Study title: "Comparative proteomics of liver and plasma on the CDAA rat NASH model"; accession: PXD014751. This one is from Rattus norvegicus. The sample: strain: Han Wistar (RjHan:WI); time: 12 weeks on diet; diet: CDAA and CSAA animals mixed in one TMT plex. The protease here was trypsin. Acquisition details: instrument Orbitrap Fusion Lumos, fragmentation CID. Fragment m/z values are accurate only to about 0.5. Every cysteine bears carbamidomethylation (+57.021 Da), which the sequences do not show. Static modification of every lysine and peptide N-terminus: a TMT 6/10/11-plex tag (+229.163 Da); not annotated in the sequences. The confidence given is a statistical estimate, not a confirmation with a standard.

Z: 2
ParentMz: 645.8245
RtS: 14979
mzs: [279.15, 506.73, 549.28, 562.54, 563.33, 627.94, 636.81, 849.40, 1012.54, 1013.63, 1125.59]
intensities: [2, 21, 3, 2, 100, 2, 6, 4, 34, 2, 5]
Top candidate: DFLDEYIF
Posterior probability: 90%
Also possible: none found
Chemical formula: C60[13C]4H88N9[15N]O18
Calculated mass: 1289.6383 Da
Precursor mass error: -3.0 ppm
Neutral mass: 1289.634 Da
Specificity: one end was not made by the enzyme
Order not shown by the fragments: D1-E5
What each peak is:
m/z 1012.54: b6
m/z 506.73: b6^2
m/z 636.81: precursor-H2O^2
m/z 1125.59: b7
m/z 849.40: b5
m/z 279.15: y2
m/z 1013.63: b6 iso1